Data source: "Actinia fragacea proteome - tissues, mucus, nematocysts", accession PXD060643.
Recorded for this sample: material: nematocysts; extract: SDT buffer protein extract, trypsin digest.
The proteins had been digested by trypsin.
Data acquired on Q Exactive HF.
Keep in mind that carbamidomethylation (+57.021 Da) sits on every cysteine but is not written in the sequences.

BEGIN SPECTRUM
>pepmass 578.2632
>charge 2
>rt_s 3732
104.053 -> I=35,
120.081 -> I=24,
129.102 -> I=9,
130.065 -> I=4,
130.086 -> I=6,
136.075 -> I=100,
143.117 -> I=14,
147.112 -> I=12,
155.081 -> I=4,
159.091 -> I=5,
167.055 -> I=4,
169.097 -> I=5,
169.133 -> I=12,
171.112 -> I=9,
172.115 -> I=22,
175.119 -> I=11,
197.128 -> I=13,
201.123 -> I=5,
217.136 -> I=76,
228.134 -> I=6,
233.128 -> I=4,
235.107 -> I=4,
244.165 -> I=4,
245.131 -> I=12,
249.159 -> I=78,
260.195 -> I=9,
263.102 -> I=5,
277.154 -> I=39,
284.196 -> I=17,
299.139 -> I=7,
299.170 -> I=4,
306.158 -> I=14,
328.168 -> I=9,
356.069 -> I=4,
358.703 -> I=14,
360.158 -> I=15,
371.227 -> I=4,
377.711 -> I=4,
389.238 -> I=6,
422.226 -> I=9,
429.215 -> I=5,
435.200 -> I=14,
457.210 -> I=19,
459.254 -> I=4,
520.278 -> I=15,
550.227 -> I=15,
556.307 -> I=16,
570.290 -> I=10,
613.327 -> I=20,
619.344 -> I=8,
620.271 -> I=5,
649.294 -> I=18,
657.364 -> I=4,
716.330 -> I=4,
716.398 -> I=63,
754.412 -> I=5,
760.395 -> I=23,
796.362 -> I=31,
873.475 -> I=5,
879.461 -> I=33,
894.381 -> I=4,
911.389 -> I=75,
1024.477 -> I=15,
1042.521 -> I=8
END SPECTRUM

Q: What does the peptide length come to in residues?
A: Its length is 9 residues.

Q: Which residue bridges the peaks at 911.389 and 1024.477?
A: The peaks are 113.088 apart, matching leucine or isoleucine (L/I) with residue mass 113.084.

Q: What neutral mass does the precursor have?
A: 1154.512 Da, the result of (m/z minus 1.00728) times 2.

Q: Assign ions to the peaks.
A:
* 104.053 = imm. M
* 120.081 = imm. F
* 175.119 = y1
* 217.136 = a2
* 245.131 = b2
* 306.158 = y2
* 360.158 = b3
* 435.200 = y3
* 550.227 = y4
* 649.294 = y5
* 796.362 = y6
* 911.389 = y7
* 1024.477 = y8

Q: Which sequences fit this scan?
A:
1. MLDFVDEMR [very high]
Probably mixed in: GILLFGPPGTGK (2+, m/z 578.84): y1 147.112, b2 171.112, b3 284.196, y5 459.254, y6 556.307, y7 613.327, y8 760.395, y9 873.475